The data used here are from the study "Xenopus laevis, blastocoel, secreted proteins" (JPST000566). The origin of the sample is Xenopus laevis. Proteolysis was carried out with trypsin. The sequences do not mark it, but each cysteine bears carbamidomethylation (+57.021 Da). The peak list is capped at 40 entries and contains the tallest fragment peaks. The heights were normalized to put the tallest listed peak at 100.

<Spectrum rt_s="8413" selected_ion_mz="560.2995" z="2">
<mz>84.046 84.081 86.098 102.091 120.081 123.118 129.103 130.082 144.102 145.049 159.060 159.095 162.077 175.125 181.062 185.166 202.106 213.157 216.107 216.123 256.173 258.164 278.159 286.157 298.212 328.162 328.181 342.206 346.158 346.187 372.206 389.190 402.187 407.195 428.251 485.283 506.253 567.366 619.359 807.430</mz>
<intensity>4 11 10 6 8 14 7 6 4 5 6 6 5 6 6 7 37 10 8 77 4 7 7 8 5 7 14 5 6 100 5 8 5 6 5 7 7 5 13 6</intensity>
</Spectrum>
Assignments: immonium E-H2O 84.046 | immonium K-NH3 84.081 | immonium L/I 86.098 | y1-H2O 129.103 | y1-NH3 130.082 | immonium W 159.095 | b2 216.107 | y2 278.159 | y3-H2O 389.190 | b3 402.187 | y3 407.195 | y4 506.253 | y5 619.359
Top hit: TNWVIVEMK (0.99)
Mods: none | Theoretical neutral mass: 1118.5794 Da | Error: +4.5 ppm | Explained intensity: 21% | Bond coverage: 6 of 8 | Measured neutral mass: 1118.584 Da | Stretches of unproven order: T1-N2, M8-K9